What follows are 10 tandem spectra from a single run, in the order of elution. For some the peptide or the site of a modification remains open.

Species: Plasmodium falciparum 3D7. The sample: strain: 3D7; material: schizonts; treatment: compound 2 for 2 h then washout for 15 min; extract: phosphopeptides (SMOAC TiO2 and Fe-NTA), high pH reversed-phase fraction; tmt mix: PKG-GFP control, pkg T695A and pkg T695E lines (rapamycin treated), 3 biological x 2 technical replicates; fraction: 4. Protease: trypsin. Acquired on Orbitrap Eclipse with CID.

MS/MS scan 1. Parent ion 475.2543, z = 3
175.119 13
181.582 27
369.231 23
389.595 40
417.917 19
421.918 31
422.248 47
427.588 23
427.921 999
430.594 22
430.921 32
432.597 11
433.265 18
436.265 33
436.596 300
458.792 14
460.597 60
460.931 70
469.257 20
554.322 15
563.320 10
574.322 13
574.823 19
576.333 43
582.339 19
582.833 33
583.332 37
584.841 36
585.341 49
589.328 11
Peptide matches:
1) (tmtpro)-NTS(ph)GLVHRR (prob. 60%)
2) (tmtpro)-NT(ph)SGLVHRR (prob. 30%)
Annotated peaks, taking the likeliest candidate:
ion	m/z
y1	175.119
y6++	369.231
precursor-H2O+++	469.257
b8-H3PO4++	576.333
b3-H3PO4	589.328

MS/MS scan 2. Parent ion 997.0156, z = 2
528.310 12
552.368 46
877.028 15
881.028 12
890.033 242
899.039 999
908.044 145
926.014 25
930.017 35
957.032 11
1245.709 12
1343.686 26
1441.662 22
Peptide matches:
1) (tmtpro)-PGS(ph)TK(tmtpro)S(ph)DTK(tmtpro) (prob. 60%)
2) (tmtpro)-PGS(ph)T(ph)K(tmtpro)SDTK(tmtpro) (prob. 25%)
3) (tmtpro)-PGST(ph)K(tmtpro)S(ph)DTK(tmtpro) (prob. 5%)
Annotated peaks, taking the likeliest candidate:
ion	m/z
b3-H3PO4	528.310
y2	552.368
b7-H3PO4	1343.686
b7	1441.662

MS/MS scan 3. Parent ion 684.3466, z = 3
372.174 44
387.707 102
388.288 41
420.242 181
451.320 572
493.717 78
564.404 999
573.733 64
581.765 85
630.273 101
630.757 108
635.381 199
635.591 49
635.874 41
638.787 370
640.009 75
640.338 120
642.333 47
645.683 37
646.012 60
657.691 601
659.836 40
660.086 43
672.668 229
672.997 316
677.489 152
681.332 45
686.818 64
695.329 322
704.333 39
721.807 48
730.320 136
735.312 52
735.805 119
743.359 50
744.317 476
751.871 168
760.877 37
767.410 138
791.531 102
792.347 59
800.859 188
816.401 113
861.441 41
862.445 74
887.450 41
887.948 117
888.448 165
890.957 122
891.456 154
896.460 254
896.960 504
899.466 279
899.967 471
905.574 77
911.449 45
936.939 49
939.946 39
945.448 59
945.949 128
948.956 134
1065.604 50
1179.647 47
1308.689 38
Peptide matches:
1) (tmtpro)-DRS(ph)ENC(cam)NNIIK(tmtpro) (prob. 99%)
Annotated peaks:
ion	m/z
b3++	372.174
b4-H3PO4++	387.707
b1	420.242
y1	451.320
b5++	493.717
y2	564.404
b6++	573.733
b7-H3PO4++	581.765
b7++	630.757
b8-H3PO4++	638.787
y3	677.489
b9-H3PO4++	695.329
b9-H2O++	735.312
b9-NH3++	735.805
b9++	744.317
b10-H3PO4++	751.871
y10-H3PO4++	767.410
y4	791.531
b10-NH3++	792.347
b10++	800.859
y10++	816.401
b5-H3PO4	888.448
y5	905.574
y6	1065.604
y7	1179.647
y8	1308.689

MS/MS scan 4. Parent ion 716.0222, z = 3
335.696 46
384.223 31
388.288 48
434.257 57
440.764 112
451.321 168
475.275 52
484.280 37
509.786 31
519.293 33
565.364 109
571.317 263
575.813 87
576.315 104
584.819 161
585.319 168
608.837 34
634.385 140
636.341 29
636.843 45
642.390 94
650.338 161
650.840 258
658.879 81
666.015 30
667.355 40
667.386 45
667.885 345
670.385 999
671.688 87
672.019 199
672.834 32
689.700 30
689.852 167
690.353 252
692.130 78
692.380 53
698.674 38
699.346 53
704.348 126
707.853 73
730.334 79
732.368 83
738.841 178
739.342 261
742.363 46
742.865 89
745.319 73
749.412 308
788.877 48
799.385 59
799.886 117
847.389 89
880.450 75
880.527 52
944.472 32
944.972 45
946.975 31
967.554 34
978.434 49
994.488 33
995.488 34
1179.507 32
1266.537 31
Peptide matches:
1) (tmtpro)-EHVPLSSNMDS(ph)NK(tmtpro) (prob. 99%)
Annotated peaks:
ion	m/z
b3++	335.696
b4++	384.223
b1	434.257
b5++	440.764
y1	451.321
b6-H2O++	475.275
b6++	484.280
y2	565.364
b2	571.317
b8-H2O++	575.813
b8-H2O++ M+1	576.315
b8++	584.819
b8++ M+1	585.319
y3-H3PO4	634.385
a3	642.390
b9++	650.338
b3	670.385
y10-H3PO4++	689.852
y10-H3PO4++ M+1	690.353
b10-NH3++	699.346
b10++	707.853
y10-NH3++	730.334
y3	732.368
y10++	738.841
y10++ M+1	739.342
b11-H3PO4++	742.363
b12-H3PO4++	799.385
y4	847.389
y5-H3PO4	880.450
b5	880.527
b6	967.554
y5	978.434
y6-H3PO4	994.488
y6-H3PO4 M+1	995.488
y7	1179.507
y8	1266.537

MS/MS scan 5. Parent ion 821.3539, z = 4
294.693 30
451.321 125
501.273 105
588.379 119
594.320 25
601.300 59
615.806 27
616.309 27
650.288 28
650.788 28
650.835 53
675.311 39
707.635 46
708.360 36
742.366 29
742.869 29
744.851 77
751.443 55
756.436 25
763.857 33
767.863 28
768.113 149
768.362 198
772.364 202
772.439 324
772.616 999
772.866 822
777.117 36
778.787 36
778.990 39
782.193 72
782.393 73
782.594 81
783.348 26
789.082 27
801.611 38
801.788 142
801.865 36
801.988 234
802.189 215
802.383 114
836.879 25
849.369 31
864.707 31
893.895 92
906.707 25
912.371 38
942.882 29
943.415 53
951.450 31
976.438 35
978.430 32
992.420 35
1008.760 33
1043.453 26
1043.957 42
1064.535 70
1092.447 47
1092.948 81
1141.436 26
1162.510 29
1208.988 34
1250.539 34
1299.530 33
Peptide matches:
1) (tmtpro)-YGS(ph)NENLHVNS(ph)DEENDSYYHK(tmtpro) (prob. 99%)
Annotated peaks:
ion	m/z
y2++	294.693
y1	451.321
y5++	501.273
y2	588.379
b3-H3PO4	594.320
b8-H3PO4++	601.300
y7++	615.806
y7++ M+1	616.309
b8++	650.288
b8++ M+1	650.788
b9-H3PO4++	650.835
y14+++	707.635
b4-H3PO4	708.360
y9++	744.851
y3	751.443
y16+++	783.348
y11-H3PO4++	836.879
y12-H3PO4++	893.895
y12++	942.882
b6-H3PO4	951.450
y13++	992.420
b7-H3PO4	1064.535
b16-H3PO4++	1092.447
b16-H3PO4++ M+1	1092.948
b16++	1141.436
b7	1162.510

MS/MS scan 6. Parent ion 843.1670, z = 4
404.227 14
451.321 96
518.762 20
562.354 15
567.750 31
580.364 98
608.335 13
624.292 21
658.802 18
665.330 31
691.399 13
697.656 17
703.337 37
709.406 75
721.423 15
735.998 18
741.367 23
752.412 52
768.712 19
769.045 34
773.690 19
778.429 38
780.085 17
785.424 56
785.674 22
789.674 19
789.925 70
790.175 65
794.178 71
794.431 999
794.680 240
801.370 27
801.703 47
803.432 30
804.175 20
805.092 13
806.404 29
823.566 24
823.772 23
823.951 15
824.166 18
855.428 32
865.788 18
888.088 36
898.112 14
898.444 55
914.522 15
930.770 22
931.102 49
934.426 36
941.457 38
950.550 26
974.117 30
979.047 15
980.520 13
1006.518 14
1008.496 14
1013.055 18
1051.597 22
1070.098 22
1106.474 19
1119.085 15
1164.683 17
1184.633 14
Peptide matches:
1) (tmtpro)-RNYS(ph)NDIS(ph)EK(tmtpro)DDLTIQEEK(tmtpro) (prob. 95%)
Annotated peaks:
ion	m/z
b4-H3PO4++	404.227
y1	451.321
b6-H3PO4++	518.762
y2-H2O	562.354
b6++	567.750
y2	580.364
b7++	624.292
b8-H3PO4++	658.802
y3-H2O	691.399
b11+++	697.656
y3	709.406
b12+++	735.998
b13+++	773.690
b17+++	930.770
b17+++ M+1	931.102
y5	950.550
y12-H3PO4++	1013.055
y6	1051.597
y7	1164.683

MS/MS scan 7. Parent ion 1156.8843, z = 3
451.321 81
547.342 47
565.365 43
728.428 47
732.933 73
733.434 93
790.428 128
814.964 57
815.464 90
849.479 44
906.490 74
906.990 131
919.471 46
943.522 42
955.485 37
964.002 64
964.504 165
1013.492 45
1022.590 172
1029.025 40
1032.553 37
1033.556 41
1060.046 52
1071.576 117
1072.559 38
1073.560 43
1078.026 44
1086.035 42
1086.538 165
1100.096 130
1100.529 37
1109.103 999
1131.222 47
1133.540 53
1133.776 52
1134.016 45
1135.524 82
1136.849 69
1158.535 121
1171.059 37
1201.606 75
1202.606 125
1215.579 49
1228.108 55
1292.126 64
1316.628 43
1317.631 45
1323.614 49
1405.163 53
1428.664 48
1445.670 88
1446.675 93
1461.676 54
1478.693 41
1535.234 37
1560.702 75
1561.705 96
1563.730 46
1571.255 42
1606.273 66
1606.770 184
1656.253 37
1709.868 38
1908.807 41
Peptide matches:
1) (tmtpro)-LEQDELK(tmtpro)YS(ph)DDENEEQSYNK(tmtpro) (prob. 65%)
2) (tmtpro)-LEQDEIK(tmtpro)YS(ph)DDENEEQSYNK(tmtpro) (prob. 35%)
Annotated peaks, taking the likeliest candidate:
ion	m/z
y1	451.321
b2	547.342
y2	565.365
y3	728.428
b7++	732.933
b7++ M+1	733.434
b4	790.428
y4	815.464
b10-H3PO4++	906.490
b10-H3PO4++ M+1	906.990
b5	919.471
y5	943.522
b10++	955.485
b11-H3PO4++	964.002
b6	1032.553
b6 M+1	1033.556
y6	1072.559
y6 M+1	1073.560
y7	1201.606
y18++	1461.676

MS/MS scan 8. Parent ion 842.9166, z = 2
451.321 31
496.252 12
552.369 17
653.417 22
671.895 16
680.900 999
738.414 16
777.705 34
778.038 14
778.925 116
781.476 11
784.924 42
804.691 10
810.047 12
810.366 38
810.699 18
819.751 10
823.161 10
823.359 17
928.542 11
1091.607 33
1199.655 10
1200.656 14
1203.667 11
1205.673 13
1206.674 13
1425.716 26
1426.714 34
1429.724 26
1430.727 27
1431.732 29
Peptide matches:
1) (ac)-S(ph)DLRYFQTTK(tmtpro) (prob. 99%)
Annotated peaks:
ion	m/z
y1	451.321
b4-H3PO4	496.252
y2	552.369
y3	653.417
y8-H2O++	671.895
y8++	680.900
y9++	738.414
y4	781.476
y5	928.542
y6	1091.607

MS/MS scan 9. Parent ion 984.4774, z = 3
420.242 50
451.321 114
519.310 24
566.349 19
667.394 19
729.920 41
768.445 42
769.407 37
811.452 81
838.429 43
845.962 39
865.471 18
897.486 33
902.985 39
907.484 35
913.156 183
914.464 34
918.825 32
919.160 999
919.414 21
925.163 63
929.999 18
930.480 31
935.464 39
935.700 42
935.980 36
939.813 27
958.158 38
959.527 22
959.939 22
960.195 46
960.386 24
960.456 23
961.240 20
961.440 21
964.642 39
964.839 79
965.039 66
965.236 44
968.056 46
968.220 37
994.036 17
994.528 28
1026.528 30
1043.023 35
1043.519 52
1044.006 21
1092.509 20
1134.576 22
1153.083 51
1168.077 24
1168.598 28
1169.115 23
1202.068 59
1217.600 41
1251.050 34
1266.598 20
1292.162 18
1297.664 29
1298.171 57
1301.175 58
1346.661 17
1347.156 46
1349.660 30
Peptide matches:
1) (tmtpro)-DVSYS(ph)INS(ph)YK(tmtpro)EETTDK(tmtpro) (prob. 98%)
Annotated peaks:
ion	m/z
b1	420.242
y1	451.321
b2	519.310
y2	566.349
y3	667.394
y7++	729.920
y4	768.445
b4	769.407
y8++	811.452
b5-H3PO4	838.429
y9-H3PO4++	845.962
y5	897.486
y10-H3PO4++	902.985
b10-H3PO4++	914.464
y11-H3PO4++	959.527
y6	1026.528
y12-H3PO4++	1043.023
y12-H3PO4++ M+1	1043.519
y14-H3PO4++	1168.077
b15-H3PO4++	1202.068
y15-H3PO4++	1217.600
b15++	1251.050
y15++	1266.598

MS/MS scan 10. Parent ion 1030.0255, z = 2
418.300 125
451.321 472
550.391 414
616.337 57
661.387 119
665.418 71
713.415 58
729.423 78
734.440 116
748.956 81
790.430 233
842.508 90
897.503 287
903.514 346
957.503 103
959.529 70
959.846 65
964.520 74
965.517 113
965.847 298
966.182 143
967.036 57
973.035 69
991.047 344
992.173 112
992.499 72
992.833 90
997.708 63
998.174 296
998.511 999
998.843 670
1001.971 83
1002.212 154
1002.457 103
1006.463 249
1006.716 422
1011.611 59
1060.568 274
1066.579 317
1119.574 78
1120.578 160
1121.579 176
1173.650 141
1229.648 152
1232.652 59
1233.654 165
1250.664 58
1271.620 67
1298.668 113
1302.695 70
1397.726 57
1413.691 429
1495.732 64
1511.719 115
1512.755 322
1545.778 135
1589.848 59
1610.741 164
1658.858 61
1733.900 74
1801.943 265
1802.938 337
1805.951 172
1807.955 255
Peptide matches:
1) (tmtpro)-S(ph)NQIIYNEFDK(tmtpro) (prob. 90%)
Annotated peaks:
ion	m/z
y1	451.321
b3-H3PO4	616.337
y3	713.415
b4-H3PO4	729.423
b5-H3PO4	842.508
y6	1119.574
y7	1232.652